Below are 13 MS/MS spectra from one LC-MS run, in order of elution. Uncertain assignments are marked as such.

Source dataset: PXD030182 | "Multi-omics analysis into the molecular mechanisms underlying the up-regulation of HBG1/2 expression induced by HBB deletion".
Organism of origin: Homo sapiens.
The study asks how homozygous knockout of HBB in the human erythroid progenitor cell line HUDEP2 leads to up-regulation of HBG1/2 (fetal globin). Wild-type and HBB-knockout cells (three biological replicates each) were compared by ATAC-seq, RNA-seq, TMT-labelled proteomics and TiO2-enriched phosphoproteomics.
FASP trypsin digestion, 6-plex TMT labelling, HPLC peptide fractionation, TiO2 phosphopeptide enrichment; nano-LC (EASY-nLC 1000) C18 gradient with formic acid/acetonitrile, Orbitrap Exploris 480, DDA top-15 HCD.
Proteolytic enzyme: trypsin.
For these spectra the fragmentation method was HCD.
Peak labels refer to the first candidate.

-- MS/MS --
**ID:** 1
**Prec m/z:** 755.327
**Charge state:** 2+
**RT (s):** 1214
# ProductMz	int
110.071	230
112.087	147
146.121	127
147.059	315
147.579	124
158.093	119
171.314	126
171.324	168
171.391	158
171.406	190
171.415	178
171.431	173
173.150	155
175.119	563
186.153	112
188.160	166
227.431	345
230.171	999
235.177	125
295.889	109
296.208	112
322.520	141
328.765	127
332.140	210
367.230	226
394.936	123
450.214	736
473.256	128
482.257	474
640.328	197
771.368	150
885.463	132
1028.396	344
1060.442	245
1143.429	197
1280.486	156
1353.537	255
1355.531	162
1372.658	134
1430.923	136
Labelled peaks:
230.171 → cleaved tag
450.214 → y3
175.119 → y1
482.257 → b2
1028.396 → y8
1060.442 → b7
110.071 → imm(H)
367.230 → b1
332.140 → y2-17
1143.429 → y9
640.328 → b4
771.368 → b5
112.087 → imm(R-17)
158.093 → y1-17
Putative peptide: [+229.1629]-HDGTMC[+71.0371]DTC[+71.0371]R
Confidence: 90%
Could also be: none found

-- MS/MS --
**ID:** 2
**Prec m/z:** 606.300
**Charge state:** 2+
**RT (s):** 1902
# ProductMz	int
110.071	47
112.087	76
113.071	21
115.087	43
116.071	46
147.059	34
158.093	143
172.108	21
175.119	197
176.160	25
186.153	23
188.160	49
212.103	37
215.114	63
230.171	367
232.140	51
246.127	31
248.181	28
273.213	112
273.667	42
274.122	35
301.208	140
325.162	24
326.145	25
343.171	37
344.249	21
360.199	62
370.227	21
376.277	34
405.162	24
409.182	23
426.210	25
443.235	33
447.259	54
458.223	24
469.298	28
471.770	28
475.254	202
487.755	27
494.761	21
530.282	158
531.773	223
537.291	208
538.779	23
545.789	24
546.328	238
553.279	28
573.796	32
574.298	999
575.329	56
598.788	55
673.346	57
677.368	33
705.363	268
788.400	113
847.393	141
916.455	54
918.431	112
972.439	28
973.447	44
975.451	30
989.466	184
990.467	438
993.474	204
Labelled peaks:
574.298 → p-64(2+)
230.171 → cleaved tag
705.363 → b4
546.328 → a3
475.254 → b2
175.119 → y1
158.093 → y1-17
847.393 → y7-64
301.208 → b1
788.400 → b5-64
273.213 → a1
112.087 → imm(R-17)
215.114 → y2-17
360.199 → y3
673.346 → y6-64
916.455 → b6-64
447.259 → a2
232.140 → y2
343.171 → y3-17
443.235 → y4-64
677.368 → a4
405.162 → internal C[+71.0371]VM
Putative peptide: [+229.1629]-AC[+71.0371]VMM[+15.9949]QGR
Confidence: 85%
Could also be: none found

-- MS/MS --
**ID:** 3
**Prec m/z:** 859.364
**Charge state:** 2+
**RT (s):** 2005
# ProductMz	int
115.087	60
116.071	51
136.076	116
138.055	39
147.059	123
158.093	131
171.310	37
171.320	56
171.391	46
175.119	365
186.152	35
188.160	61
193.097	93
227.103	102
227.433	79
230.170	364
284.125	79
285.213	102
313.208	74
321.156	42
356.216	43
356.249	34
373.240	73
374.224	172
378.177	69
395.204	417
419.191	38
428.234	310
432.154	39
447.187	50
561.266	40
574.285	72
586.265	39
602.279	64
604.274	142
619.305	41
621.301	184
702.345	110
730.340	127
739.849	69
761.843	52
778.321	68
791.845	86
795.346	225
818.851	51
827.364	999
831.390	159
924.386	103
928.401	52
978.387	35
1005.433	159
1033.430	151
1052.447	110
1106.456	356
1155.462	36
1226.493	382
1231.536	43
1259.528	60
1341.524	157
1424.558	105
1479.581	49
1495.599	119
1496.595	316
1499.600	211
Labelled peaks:
827.364 → p-64(2+)
395.204 → y3
1226.493 → y9
175.119 → y1
230.170 → cleaved tag
428.234 → b2-64
795.346 → y6
621.301 → y5
1341.524 → y10
1033.430 → b6-64
604.274 → y5-17
158.093 → y1-17
730.340 → b4-64
136.076 → imm(Y)
1052.447 → y8
924.386 → y7
284.125 → internal PEG
378.177 → y3-17
778.321 → y6-17
602.279 → b3-64
1259.528 → b8-64
447.187 → internal PEGY
321.156 → y2-17
432.154 → internal C[+71.0371]QE
Putative peptide: [+229.1629]-M[+15.9949]DC[+71.0371]QEC[+71.0371]PEGYR
Confidence: 90%
Could also be: none found

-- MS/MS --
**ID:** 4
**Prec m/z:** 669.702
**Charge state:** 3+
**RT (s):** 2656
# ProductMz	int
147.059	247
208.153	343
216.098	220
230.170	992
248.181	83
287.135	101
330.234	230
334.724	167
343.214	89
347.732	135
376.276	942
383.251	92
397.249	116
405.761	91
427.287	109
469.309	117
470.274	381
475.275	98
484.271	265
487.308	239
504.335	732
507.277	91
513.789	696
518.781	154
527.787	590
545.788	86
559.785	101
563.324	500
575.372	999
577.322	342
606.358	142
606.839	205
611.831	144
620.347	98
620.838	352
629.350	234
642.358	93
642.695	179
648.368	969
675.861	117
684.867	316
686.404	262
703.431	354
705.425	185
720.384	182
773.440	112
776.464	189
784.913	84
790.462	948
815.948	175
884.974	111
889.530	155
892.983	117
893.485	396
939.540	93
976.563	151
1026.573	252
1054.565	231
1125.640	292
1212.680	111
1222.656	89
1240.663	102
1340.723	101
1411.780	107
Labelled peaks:
575.372 → y3
230.170 → cleaved tag
648.368 → p-64(3+)
790.462 → y5
376.276 → y1
504.335 → y2
703.431 → y4
686.404 → y4-17
487.308 → y2-17
1054.565 → b8-64
815.948 → y13(2+)
889.530 → y6
976.563 → y7
469.309 → b2-64
773.440 → y5-17
1240.663 → b10-64
287.135 → internal SQA
559.785 → b8(2+)
Putative peptide: [+229.1629]-M[+15.9949]RPGVAC[+71.0371]SVSQAQK[+229.1629]
Confidence: 90%
Could also be: none found

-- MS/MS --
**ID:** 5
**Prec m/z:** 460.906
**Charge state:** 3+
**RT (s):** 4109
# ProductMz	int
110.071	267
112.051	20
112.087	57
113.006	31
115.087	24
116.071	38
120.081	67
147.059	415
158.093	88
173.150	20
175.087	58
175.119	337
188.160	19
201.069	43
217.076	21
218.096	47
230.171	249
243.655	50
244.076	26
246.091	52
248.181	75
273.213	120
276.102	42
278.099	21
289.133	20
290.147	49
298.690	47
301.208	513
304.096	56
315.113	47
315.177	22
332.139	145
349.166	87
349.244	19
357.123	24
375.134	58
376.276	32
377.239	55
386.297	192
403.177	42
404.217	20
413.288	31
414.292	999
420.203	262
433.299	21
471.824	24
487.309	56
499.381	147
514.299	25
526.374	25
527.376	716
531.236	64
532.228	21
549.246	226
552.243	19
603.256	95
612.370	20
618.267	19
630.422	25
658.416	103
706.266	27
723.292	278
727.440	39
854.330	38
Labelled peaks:
414.292 → b2
527.376 → b3
301.208 → b1
175.119 → y1
723.292 → y5
420.203 → y3
230.171 → cleaved tag
549.246 → y4
386.297 → a2
499.381 → a3
332.139 → y2-17
273.213 → a1
658.416 → b4
158.093 → y1-17
349.166 → y2
531.236 → y4-18
375.134 → internal C[+71.0371]EA
175.087 → y2(2+)
112.087 → imm(R-17)
304.096 → internal C[+71.0371]E
246.091 → internal AC[+71.0371]
218.096 → internal AC[+71.0371]-28
403.177 → y3-17
276.102 → internal C[+71.0371]E-28
854.330 → y6
706.266 → y5-17
630.422 → a4
357.123 → internal C[+71.0371]EA-18
Putative peptide: [+229.1629]-ALLMC[+71.0371]EAC[+71.0371]R
Confidence: 90%
Could also be: none found

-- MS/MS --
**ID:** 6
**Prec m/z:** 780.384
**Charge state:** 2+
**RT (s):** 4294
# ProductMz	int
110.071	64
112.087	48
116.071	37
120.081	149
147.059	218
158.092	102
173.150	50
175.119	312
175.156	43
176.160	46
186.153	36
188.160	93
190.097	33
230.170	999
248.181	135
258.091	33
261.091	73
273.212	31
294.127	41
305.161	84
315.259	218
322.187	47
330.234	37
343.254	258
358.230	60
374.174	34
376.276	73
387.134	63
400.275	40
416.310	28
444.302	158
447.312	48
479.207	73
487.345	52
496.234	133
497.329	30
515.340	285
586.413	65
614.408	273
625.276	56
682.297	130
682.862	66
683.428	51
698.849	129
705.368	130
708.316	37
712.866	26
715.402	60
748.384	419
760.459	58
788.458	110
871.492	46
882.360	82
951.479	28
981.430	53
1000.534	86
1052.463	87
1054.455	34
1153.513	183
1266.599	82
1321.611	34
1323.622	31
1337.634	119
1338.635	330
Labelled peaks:
230.170 → cleaved tag
748.384 → p-64(2+)
175.119 → y1
515.340 → b3
614.408 → b4
343.254 → b1
315.259 → a1
1153.513 → y9-64
444.302 → b2
120.081 → imm(F)
496.234 → y3
788.458 → b5
158.092 → y1-17
1052.463 → y8-64
1000.534 → b7-64
305.161 → y2-17
882.360 → y6-64
479.207 → y3-17
586.413 → a4
760.459 → a5
625.276 → y4
981.430 → y7-64
487.345 → a3
112.087 → imm(R-17)
322.187 → y2
871.492 → b6-64
708.316 → y5-64
497.329 → b3-18
416.310 → a2
Putative peptide: [+229.1629]-LTAVC[+71.0371]M[+15.9949]EC[+71.0371]FR
Confidence: 90%
Could also be: none found

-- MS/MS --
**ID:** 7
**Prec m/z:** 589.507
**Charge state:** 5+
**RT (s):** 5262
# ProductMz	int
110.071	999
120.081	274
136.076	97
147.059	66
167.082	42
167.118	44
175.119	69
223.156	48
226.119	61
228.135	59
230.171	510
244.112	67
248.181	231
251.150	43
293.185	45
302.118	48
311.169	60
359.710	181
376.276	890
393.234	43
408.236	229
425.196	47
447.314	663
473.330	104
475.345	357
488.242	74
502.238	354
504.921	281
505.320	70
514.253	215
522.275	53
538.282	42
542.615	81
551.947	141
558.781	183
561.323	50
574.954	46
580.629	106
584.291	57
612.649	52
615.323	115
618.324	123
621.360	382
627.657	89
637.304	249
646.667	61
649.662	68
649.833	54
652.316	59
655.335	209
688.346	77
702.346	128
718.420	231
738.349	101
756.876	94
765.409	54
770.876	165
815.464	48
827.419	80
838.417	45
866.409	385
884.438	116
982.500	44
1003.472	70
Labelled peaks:
110.071 → imm(H)
376.276 → y1
447.314 → y2
230.171 → cleaved tag
866.409 → b5
621.360 → y3
502.238 → b6(2+)
637.304 → b3
718.420 → y4
408.236 → y5(2+)
514.253 → b10(3+)
558.781 → b7(2+)
359.710 → y4(2+)
770.876 → b10(2+)
551.947 → b11(3+)
702.346 → b9(2+)
884.438 → b12(2+)
615.323 → b8(2+)
738.349 → b4
136.076 → imm(Y)
627.657 → b13(3+)
827.419 → b11(2+)
1003.472 → b6
228.135 → internal LN
522.275 → b2
223.156 → internal HI-28
815.464 → y5
425.196 → internal LC[+71.0371]H
838.417 → a5
982.500 → b14-18(2+)
251.150 → internal HI
393.234 → b1
538.282 → internal HILC[+71.0371]
Putative peptide: [+229.1629]-YEDTQHILC[+71.0371]HLNITM[+15.9949]PPC[+71.0371]AK[+229.1629]
Confidence: 90%
Could also be: none found

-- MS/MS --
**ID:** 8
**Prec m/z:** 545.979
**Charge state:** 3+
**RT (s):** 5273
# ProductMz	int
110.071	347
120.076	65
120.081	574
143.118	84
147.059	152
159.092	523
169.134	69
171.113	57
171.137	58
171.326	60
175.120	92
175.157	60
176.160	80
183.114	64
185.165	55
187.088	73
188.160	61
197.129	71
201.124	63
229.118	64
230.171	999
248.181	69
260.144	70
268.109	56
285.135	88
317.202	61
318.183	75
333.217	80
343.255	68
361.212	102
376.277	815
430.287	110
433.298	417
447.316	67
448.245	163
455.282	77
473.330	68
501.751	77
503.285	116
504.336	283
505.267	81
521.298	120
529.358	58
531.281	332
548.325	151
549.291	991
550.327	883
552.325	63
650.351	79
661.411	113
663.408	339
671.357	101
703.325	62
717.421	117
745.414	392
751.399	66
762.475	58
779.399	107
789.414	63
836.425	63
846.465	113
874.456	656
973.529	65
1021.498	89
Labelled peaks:
230.171 → cleaved tag
549.291 → b3
550.327 → y2
376.277 → y1
874.456 → b6
745.414 → b5
663.408 → y3
531.281 → b3-18
448.245 → b2
521.298 → a3
717.421 → a5
846.465 → a6
361.212 → b1
333.217 → a1
197.129 → internal PV
169.134 → internal PV-28
973.529 → b7
229.118 → internal VE
201.124 → internal VE-28
762.475 → y4
Putative peptide: [+229.1629]-MSTPVEVLC[+71.0371]K[+229.1629]
Confidence: 90%
Could also be: none found
Further peaks fit a co-eluting peptide: [+229.1629]-SWFEGQGLAGK[+229.1629]/3 at m/z 546.64, with y2 433.298, b2 503.285, y3 504.336, b3 650.351, b4 779.399, b7 1021.498

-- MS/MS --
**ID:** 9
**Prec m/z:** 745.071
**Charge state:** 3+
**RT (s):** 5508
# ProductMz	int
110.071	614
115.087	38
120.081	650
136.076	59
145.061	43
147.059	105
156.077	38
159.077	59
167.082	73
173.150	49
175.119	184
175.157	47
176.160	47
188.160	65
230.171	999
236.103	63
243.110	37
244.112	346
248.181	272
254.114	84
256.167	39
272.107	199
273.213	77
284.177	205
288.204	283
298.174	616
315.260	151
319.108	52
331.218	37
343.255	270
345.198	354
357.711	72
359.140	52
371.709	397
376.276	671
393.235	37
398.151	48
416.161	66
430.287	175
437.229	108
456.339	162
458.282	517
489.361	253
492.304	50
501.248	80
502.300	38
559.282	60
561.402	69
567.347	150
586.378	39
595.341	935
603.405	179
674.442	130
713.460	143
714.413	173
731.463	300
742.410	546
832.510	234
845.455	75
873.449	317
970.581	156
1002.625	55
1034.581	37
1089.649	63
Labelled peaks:
230.171 → cleaved tag
595.341 → b3
376.276 → y1
120.081 → imm(F)
298.174 → b3(2+)
110.071 → imm(H)
742.410 → b4
458.282 → b2
371.709 → b4(2+)
345.198 → b1
244.112 → internal PC[+71.0371]-28
873.449 → b5
731.463 → y5
489.361 → y2
832.510 → y6
272.107 → internal PC[+71.0371]
603.405 → y3
430.287 → a2
714.413 → a4
567.347 → a3
674.442 → y4
437.229 → b5(2+)
845.455 → a5
416.161 → internal PC[+71.0371]SG
1089.649 → y9
159.077 → internal TG
1002.625 → y8
319.108 → internal C[+71.0371]SG
359.140 → internal PC[+71.0371]S
145.061 → internal SG
586.378 → y3-17
243.110 → internal GAN
Putative peptide: [+229.1629]-DIHFMPC[+71.0371]SGLTGANLK[+229.1629]
Confidence: 55%
Could also be: [+229.1629]-DIHFMPC[+71.0371]SGLTGANIK[+229.1629] (prob. 35%)

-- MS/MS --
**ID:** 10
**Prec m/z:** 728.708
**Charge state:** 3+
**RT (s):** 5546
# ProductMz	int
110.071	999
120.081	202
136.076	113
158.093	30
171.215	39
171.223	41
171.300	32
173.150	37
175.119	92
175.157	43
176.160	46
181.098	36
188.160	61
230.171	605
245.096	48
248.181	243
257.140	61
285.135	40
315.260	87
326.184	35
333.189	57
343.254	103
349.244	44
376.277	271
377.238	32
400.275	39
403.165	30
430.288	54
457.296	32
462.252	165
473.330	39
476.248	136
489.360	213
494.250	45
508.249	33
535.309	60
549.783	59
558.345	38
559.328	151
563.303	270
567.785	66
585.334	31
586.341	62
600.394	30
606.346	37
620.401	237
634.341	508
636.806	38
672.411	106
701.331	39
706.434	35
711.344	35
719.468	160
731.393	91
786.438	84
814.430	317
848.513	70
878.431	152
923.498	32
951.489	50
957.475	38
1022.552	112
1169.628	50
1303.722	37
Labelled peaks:
110.071 → imm(H)
230.171 → cleaved tag
634.341 → b4
814.430 → b6-64
376.277 → y1
563.303 → b3
620.401 → y3
489.360 → y2
120.081 → imm(F)
719.468 → y4
878.431 → b6
1022.552 → y6
731.393 → b5
848.513 → y5
257.140 → internal HF-28
535.309 → a3
1169.628 → y7
951.489 → b7-64
245.096 → internal PM[+15.9949]
349.244 → a1
285.135 → internal HF
606.346 → a4
508.249 → b7(2+)
377.238 → b1
403.165 → internal C[+71.0371]EV
Putative peptide: [+229.1629]-FGEAPM[+15.9949]HFC[+71.0371]EVMLK[+229.1629]
Confidence: 90%
Could also be: none found

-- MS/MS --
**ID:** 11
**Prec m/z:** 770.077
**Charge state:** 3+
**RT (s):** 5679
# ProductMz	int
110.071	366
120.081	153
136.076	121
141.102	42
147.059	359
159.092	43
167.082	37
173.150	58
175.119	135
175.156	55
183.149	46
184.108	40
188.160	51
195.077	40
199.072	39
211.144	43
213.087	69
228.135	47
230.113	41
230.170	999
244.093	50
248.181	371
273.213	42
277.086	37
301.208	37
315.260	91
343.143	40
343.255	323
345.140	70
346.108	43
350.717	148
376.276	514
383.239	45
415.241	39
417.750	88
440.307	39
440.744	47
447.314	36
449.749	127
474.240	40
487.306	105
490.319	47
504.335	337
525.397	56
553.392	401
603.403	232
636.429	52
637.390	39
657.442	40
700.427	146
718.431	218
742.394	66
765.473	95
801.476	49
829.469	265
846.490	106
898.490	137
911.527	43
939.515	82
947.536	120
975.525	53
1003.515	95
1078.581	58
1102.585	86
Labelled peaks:
230.170 → cleaved tag
376.276 → y1
553.392 → b3
504.335 → y2
343.255 → b1
829.469 → b5
603.403 → y3
718.431 → y4
350.717 → y4-18(2+)
700.427 → b4
947.536 → y6
846.490 → y5
487.306 → y2-17
765.473 → b5-64
1003.515 → b6
315.260 → a1
1102.585 → b7
939.515 → b6-64
345.140 → internal TQD
1078.581 → y7
525.397 → a3
975.525 → a6
636.429 → b4-64
244.093 → internal QD
801.476 → a5
228.135 → internal VQ
183.149 → internal PL-28
211.144 → internal PL
230.113 → internal TQ
440.307 → b2
277.086 → internal M[+15.9949]E
Putative peptide: [+229.1629]-LPLM[+15.9949]EC[+71.0371]VQMTQDVQK[+229.1629]
Confidence: 90%
Could also be: none found

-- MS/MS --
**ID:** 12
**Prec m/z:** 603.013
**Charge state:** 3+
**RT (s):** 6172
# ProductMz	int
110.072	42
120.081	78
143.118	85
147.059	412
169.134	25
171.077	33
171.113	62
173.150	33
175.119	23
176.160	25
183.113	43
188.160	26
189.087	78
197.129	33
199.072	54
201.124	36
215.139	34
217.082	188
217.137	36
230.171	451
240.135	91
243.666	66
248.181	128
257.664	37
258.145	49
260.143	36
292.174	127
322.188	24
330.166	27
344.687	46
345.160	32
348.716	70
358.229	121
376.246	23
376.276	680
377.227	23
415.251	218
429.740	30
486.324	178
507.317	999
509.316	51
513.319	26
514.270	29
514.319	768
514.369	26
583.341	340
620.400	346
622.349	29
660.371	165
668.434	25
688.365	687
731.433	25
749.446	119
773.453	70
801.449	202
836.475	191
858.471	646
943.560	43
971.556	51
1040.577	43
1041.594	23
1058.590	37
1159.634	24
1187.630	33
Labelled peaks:
507.317 → y2
514.319 → b3
688.365 → b4
376.276 → y1
858.471 → b6
230.171 → cleaved tag
620.400 → y3
415.251 → b2
801.449 → b5
836.475 → y5
217.082 → internal SE
486.324 → a3
660.371 → a4
358.229 → b1
749.446 → y4
240.135 → internal GLS-18
143.118 → internal IG-28
189.087 → internal SE-28
773.453 → a5
171.113 → internal IG
199.072 → internal SE-18
971.556 → b7
258.145 → internal GLS
1040.577 → b8-18
943.560 → a7
183.113 → internal LS-18
1058.590 → b8
201.124 → internal LS
1187.630 → b9
345.160 → internal C[+71.0371]IG
330.166 → internal LSE
731.433 → y4-18
1159.634 → a9
Putative peptide: [+229.1629]-QGVC[+71.0371]IGLSEIMK[+229.1629]
Confidence: 90%
Could also be: none found

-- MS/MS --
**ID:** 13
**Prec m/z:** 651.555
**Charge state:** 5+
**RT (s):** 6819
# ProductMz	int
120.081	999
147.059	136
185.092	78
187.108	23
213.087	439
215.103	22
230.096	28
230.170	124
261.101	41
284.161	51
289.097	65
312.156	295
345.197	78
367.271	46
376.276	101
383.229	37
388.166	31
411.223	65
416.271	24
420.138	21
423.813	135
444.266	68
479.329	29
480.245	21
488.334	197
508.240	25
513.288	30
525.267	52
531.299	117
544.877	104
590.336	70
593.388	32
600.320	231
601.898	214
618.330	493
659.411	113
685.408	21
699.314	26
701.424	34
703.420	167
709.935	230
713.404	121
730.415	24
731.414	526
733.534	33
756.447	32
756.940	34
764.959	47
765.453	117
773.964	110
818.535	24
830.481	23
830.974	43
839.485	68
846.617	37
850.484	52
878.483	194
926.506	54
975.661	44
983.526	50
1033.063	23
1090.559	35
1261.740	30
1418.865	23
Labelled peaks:
120.081 → imm(F)
731.414 → b5
618.330 → b4
213.087 → internal PD
312.156 → internal PDV
600.320 → b4-18
709.935 → y8(2+)
601.898 → y6(2+)
488.334 → y4(2+)
878.483 → b6
703.420 → a5
423.813 → y3(2+)
230.170 → cleaved tag
713.404 → b5-18
531.299 → b3
765.453 → y9-17(2+)
659.411 → y7(2+)
773.964 → y9(2+)
544.877 → y5(2+)
376.276 → y1
345.197 → b1
185.092 → internal PD-28
590.336 → a4
444.266 → b2
839.485 → y10(2+)
411.223 → internal PDVV
289.097 → internal NC[+71.0371]
926.506 → y11(2+)
850.484 → a6
525.267 → internal PDVVN
983.526 → y12(2+)
764.959 → y9-18(2+)
367.271 → y2(2+)
975.661 → y4
830.974 → y10-17(2+)
261.101 → internal NC[+71.0371]-28
846.617 → y3
1090.559 → b8
701.424 → y8-17(2+)
733.534 → y2
593.388 → y6-17(2+)
388.166 → internal VNC[+71.0371]
513.288 → b3-18
479.329 → y4-18(2+)
699.314 → internal PDVVNC[+71.0371]
416.271 → a2
830.481 → y10-18(2+)
1418.865 → y8
1033.063 → y13(2+)
187.108 → internal VS
215.103 → internal DV
420.138 → internal NC[+71.0371]M
Putative peptide: [+229.1629]-DVSSLFPDVVNC[+71.0371]MQTDNLELK[+229.1629]K[+229.1629]
Confidence: 90%
Could also be: none found